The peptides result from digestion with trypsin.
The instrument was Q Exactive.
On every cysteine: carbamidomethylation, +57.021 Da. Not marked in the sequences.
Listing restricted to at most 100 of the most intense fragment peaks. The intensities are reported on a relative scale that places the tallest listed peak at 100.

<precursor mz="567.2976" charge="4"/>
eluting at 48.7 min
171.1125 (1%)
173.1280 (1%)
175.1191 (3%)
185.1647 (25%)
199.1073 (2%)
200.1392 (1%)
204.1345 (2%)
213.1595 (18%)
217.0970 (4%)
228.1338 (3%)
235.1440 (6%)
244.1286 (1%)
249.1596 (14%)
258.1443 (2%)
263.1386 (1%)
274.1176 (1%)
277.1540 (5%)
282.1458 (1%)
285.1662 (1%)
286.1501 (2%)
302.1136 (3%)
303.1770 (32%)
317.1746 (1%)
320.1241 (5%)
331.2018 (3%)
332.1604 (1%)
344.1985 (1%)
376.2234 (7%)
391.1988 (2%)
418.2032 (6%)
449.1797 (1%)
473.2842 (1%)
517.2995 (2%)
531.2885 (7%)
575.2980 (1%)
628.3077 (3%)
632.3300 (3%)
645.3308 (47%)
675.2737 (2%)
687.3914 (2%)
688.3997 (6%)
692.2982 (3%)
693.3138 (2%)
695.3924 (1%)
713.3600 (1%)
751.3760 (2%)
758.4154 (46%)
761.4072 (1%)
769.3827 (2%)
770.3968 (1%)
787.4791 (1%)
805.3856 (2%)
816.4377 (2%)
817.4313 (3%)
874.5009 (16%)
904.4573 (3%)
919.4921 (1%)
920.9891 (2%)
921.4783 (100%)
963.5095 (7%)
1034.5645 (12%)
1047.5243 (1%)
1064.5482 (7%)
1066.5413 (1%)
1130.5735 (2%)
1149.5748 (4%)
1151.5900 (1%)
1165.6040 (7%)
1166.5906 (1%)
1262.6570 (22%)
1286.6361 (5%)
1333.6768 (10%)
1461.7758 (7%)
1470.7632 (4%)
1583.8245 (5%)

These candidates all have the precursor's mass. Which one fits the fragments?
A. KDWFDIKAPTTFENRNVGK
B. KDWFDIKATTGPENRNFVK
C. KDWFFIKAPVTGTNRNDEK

Answer: A (KDWFDIKAPTTFENRNVGK). Matched ions (b and y): 14 for A, 8 for B and 2 for C.

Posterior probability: 0.99
What each peak is:
* 1262.6570 = y11
* 1333.6768 = y12
* 963.5095 = y8
* 1064.5482 = y9
* 1165.6040 = y10
* 1461.7758 = y13
* 1286.6361 = b11-NH3
* 692.2982 = b5
* 204.1345 = y2
* 816.4377 = y7
* 687.3914 = y6
* 675.2737 = b5-NH3
* 805.3856 = b6
* 713.3600 = y18^3+
* 1047.5243 = y9-NH3
* 244.1286 = b2
* 344.1985 = y6^2+
Likely interfering peptide: VLYLNLDQR (2+), giving y1 175.1191, b2 213.1595, y2 303.1770, b3 376.2234, y3 418.2032, y4 531.2885, y5 645.3308, y6 758.4154, y7 921.4783, y8 1034.5645